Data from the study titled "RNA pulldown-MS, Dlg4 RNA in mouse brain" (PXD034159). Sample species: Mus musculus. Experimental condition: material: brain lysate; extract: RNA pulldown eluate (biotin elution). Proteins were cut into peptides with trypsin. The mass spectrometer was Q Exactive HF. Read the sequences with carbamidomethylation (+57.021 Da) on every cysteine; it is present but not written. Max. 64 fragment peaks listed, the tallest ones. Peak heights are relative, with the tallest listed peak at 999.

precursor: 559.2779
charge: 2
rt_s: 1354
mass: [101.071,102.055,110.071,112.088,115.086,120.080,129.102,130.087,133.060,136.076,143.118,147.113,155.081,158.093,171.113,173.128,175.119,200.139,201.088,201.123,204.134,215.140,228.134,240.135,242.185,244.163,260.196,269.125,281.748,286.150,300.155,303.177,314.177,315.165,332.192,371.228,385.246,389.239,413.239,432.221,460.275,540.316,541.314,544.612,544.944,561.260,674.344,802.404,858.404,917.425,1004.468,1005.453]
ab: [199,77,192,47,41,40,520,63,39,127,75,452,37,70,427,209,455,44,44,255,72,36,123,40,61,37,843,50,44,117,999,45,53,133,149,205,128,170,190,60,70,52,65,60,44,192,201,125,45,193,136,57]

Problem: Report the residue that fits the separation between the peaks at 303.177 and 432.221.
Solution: The gap comes to 129.044. The residue that fits is glutamate (E), residue mass 129.043.

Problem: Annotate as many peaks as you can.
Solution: 101.071 -> imm Q | 102.055 -> imm E | 112.088 -> imm R-NH3 | 158.093 -> y1-NH3 | 173.128 -> a2 | 175.119 -> y1 | 201.123 -> b2 | 286.150 -> y2-NH3 | 303.177 -> y2 | 432.221 -> y3 | 561.260 -> y4 | 674.344 -> y5 | 802.404 -> y6 | 917.425 -> y7 | 1004.468 -> y8

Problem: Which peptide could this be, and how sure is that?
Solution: LSDQLEEQR (almost certain)